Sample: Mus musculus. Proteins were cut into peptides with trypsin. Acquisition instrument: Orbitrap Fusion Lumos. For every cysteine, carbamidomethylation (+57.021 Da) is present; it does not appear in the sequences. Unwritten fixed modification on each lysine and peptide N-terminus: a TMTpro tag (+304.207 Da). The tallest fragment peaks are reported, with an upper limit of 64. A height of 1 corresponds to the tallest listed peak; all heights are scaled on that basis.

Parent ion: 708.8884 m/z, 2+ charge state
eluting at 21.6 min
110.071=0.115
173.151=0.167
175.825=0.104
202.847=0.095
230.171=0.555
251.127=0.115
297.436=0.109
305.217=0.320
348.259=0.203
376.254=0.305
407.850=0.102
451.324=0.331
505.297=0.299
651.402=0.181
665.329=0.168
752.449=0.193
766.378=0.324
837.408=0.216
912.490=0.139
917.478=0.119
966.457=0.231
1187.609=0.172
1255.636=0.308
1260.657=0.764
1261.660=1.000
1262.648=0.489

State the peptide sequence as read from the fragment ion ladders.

The precursor, m/z 708.8884 with charge state 2+, has neutral mass 1415.762 Da.

For the y series, read from the C-terminus and start from water plus a proton (19.018):
y1 451.324: +432.306 = K(+304.21)
y3 651.402: +200.078 = possibly A + E
y4 752.449: +101.047 = T
y5 912.490: +160.041 = C(+57.02)
What remains between the final y ion and the whole peptide (MH+)? 504.28 = possibly A + E, after taking off the terminal +304.21

b series, N-terminal residue first, counted from a proton (1.007):
b1 376.254: +375.247 = A with the terminal +304.21
b2 505.297: +129.043 = E
b3 665.329: +160.032 = C(+57.02)
b4 766.378: +101.049 = T
b5 837.408: +71.030 = A
b6 966.457: +129.049 = E
Mass difference, last b ion to MH+ minus H2O: 432.30 = K(+304.21)

Sequence matched: AECTAEK (theoretical mass 1415.758 Da).

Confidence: 0.99
Annotated peaks: y1 (451.324), b4 (766.378), intact tag (305.217), b1 (376.254), b2 (505.297), b6 (966.457), b5 (837.408), a1 (348.259), y4 (752.449), y3 (651.402), b3 (665.329), y5 (912.490)